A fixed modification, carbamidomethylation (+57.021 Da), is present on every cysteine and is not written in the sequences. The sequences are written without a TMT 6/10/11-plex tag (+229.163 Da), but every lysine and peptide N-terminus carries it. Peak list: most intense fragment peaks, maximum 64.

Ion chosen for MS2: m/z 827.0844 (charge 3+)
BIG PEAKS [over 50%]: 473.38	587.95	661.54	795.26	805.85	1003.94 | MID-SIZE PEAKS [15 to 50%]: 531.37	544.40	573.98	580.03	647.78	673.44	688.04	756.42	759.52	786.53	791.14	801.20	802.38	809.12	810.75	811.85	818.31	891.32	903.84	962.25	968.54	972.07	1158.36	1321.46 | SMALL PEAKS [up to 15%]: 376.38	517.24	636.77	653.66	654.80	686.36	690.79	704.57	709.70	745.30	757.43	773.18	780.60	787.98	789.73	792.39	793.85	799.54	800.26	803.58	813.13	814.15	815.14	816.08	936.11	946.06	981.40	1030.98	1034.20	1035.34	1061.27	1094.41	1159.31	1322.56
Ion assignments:
y2	473.38
y3	544.40
y4	673.44
y6	891.32
y7	962.25
y9	1158.36
y9++	580.03
y10++	653.66
b4	801.20
b7++	587.95
b8	1321.46
b8++	661.54
b10++	759.52
b11++	795.26
b13++	903.84
b14++	968.54
b15++	1003.94
y8++ or b6++	531.37
b9++ or y11++	709.70
b6 or y8	1061.27
b4 13C	802.38
y9 13C	1159.31
b8 13C	1322.56
Proposed sequence: CCNHPYLFPVAAM(ox)EAPK
Match confidence: 0.99
Other candidates: n/a
Modified residues: oxidation on M13
Calculated mass: 2478.2264 Da
Precursor mass error: +2.0 ppm
Share of listed intensity explained: 56%
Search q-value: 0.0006
Protein: Chromodomain-helicase-DNA-binding protein 4 (CHD4, Q14839)
Stretches of unproven order: C1-H4, P5-L7, P9-V10, A12-M13, P16-K17

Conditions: The sample was sourced from Homo sapiens. The sample: run type: fraction series; material: hiPSC-derived pancreatic endocrine cells and adult pancreatic islets (mixed in TMT pool); extract: basic pH reversed-phase peptide fraction. Protein digestion was performed with trypsin. MS instrument: Orbitrap Fusion | fragmentation: CID. Fragment m/z values are accurate only to about 0.5.